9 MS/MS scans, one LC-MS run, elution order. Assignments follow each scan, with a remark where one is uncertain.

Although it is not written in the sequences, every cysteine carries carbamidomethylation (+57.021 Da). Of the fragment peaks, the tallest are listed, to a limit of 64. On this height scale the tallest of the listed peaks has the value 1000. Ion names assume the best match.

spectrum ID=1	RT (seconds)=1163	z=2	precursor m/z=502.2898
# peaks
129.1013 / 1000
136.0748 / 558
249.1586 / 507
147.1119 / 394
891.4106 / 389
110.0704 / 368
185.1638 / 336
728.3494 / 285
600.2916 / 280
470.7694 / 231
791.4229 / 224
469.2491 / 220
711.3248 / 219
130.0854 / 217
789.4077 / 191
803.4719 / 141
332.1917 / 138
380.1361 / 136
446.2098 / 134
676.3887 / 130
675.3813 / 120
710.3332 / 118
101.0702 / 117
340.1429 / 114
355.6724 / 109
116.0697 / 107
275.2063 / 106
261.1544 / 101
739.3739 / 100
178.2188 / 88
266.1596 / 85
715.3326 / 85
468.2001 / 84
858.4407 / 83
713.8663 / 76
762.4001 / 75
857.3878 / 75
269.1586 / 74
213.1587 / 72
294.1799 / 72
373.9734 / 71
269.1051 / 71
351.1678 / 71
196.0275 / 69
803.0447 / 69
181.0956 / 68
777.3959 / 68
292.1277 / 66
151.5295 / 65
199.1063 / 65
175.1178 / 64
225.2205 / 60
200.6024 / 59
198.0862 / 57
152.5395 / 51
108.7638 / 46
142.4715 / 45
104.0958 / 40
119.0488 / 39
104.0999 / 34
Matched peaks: -
ID: no reliable match
A peptide near this m/z would explain some peaks: IYQMHANK, charge 2, m/z 502.75; its peaks: 147.11: y1, 261.15: y2, 332.19: y3, 469.25: y4, 600.29: y5, 728.35: y6, 891.41: y7

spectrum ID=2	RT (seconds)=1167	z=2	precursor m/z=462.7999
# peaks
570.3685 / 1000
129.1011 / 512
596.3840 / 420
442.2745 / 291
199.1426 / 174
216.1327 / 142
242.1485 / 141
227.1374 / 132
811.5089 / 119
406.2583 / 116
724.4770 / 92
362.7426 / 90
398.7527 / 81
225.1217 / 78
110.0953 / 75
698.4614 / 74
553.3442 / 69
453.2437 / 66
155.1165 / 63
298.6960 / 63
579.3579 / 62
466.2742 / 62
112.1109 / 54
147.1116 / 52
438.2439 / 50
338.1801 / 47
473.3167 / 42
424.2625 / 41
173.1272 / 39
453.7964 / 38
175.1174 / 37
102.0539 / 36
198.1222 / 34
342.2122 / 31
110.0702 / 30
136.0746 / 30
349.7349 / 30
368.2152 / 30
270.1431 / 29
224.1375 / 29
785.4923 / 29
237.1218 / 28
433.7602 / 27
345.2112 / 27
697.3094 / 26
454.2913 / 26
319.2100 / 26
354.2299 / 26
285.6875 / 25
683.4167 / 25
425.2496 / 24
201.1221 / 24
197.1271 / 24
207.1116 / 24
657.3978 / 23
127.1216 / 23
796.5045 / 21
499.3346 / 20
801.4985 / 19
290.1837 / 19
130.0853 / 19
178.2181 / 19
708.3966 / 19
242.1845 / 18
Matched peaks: 147.11: y1, 596.38: y5, 298.70: y5++, 683.42: y6, 342.21: y6++, 811.51: y7, 406.26: y7++, 242.18: b2, 129.10: y1-H2O, 130.09: y1-NH3, 338.18: y3-NH3, 579.36: y5-NH3, 290.18: y5-NH3++, 453.80: parent-H2O++, 454.29: parent-NH3++, 110.07: Imm-H
ID: IKSKLAHK
Reliability: 0.30
Not ruled out: none

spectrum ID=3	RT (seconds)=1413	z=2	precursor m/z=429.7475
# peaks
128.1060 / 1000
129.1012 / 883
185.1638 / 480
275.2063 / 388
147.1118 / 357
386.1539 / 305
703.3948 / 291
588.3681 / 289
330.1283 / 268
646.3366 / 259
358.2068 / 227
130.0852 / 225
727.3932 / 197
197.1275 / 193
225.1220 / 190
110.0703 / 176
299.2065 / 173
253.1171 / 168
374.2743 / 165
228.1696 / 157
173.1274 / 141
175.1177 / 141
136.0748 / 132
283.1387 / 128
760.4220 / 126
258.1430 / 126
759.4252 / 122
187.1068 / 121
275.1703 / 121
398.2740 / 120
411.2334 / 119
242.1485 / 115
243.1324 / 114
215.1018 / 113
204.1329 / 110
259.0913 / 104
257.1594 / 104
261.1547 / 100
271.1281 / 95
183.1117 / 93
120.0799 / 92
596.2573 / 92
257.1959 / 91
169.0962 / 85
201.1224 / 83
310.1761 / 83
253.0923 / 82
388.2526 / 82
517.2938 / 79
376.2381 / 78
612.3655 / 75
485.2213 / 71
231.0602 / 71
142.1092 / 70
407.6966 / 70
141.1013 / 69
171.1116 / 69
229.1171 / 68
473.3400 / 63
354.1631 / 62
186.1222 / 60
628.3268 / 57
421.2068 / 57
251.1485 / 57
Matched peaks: 147.11: y1, 388.25: y4, 517.29: y5, 646.34: y6, 759.43: y7, 129.10: y1-H2O, 130.09: y1-NH3, 299.21: y3-H2O, 628.33: y6-H2O, 185.16: a2
ID: VLEEAGIK
Reliability: 0.90
Not ruled out: none
Modified residues: none
Backbone bonds with an ion: 5 of 7

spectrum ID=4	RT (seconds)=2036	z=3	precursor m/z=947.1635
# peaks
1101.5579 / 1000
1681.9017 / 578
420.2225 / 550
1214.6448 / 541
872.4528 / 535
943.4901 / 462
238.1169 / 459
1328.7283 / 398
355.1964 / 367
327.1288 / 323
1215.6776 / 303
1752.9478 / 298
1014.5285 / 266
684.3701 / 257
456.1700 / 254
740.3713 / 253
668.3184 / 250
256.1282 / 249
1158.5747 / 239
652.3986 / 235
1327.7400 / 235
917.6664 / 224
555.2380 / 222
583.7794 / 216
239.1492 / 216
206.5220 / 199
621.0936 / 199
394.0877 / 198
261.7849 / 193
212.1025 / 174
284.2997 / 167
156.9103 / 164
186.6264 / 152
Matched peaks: -
ID: unassigned

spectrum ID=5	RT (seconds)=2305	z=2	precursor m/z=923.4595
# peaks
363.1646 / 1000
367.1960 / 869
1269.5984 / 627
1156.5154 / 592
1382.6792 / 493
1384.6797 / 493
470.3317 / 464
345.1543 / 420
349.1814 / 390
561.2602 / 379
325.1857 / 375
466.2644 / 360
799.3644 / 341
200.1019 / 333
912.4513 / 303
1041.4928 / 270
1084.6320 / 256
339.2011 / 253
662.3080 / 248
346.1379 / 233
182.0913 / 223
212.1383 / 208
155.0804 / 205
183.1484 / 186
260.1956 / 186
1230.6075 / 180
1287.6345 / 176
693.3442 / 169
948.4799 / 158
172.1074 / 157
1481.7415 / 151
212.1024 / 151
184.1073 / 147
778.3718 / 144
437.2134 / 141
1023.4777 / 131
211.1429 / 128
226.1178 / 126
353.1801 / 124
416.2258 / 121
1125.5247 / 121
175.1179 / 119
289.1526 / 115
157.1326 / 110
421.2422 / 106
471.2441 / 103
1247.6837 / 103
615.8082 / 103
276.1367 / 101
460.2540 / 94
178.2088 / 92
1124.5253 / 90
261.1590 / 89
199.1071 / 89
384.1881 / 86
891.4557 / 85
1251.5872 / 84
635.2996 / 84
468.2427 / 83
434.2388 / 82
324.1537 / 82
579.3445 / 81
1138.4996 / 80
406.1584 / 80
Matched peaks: 468.24: y4, 778.37: y6, 891.46: y7, 948.48: y8, 1230.61: y11, 615.81: y11++, 1287.63: y12, 1384.68: y13, 200.10: b2, 363.16: b3, 182.09: b2-H2O, 345.15: b3-H2O, 346.14: b3-NH3, 172.11: a2, 212.10: int(GPG), 437.21: int(PGPGQ)
ID: QAYVPGPGQGLFYSSFK
Reliability: 0.98
Not ruled out: none
Modified residues: none
Backbone bonds with an ion: 9 of 16

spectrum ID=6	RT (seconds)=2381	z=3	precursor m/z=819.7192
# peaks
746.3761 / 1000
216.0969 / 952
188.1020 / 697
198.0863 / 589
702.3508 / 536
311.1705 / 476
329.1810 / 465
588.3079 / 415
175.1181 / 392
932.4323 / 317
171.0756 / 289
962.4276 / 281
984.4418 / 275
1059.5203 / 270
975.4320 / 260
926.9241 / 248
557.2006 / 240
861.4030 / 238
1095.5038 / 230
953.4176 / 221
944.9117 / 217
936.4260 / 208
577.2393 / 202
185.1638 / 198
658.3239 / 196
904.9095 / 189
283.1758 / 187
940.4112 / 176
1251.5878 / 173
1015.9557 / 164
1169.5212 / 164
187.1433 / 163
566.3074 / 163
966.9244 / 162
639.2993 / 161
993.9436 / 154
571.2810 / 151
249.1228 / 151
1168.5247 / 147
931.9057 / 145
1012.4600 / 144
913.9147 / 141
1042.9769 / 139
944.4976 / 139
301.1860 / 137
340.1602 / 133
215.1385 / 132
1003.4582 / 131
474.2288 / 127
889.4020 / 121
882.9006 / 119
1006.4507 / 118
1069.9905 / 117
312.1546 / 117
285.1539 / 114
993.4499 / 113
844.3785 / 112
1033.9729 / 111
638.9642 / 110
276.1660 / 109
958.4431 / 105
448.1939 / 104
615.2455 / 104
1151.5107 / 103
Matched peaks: -
ID: unassigned

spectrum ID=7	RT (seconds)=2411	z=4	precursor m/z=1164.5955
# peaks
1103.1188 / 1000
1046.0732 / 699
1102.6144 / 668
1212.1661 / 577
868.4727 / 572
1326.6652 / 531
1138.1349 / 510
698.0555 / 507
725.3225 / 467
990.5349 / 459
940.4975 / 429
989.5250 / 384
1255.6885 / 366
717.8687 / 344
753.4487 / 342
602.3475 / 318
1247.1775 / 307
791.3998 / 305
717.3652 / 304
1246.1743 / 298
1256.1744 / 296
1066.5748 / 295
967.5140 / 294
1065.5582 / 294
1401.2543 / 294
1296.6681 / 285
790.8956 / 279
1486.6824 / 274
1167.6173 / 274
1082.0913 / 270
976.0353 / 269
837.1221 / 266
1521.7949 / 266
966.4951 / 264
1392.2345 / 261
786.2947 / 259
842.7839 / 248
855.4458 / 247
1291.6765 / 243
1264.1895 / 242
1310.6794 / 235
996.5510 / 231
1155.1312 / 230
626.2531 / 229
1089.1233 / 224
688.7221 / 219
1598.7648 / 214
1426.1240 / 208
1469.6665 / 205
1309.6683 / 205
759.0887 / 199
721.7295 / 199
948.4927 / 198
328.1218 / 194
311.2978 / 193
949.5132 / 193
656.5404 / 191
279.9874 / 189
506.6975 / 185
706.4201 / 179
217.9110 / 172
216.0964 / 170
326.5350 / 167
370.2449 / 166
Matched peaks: -
ID: unidentified

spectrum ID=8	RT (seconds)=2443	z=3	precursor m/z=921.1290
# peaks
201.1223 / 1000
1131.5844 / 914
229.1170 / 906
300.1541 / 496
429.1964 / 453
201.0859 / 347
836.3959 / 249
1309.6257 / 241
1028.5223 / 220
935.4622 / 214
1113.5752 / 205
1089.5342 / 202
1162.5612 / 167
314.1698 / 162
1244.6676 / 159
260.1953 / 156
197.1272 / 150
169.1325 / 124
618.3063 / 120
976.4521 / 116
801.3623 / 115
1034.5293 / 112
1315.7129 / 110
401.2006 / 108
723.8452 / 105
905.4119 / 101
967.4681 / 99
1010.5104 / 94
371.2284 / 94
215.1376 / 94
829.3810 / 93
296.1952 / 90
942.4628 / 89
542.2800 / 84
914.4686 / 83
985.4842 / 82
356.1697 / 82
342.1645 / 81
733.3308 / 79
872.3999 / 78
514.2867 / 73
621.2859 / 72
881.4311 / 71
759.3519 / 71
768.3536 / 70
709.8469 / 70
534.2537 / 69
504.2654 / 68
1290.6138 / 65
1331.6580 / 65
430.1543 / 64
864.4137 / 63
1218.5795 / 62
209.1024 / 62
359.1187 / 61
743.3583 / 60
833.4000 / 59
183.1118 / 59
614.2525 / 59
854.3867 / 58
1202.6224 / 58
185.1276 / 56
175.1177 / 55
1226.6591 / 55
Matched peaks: -
ID: no reliable match

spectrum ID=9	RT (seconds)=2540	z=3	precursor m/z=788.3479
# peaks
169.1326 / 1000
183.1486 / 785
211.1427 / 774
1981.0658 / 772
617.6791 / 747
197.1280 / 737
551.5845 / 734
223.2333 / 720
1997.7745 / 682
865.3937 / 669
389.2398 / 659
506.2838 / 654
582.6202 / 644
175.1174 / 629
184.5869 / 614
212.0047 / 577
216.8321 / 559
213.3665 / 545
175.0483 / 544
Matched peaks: -
ID: unidentified

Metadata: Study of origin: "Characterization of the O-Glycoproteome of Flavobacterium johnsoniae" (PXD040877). The sample is from Flavobacterium johnsoniae UW101. Sample conditions: strain: UW101; material: soluble fraction; extract: SDS-PAGE gel bands, trypsin digest. Protease for the digest: trypsin. Instrument used: Orbitrap Fusion Lumos.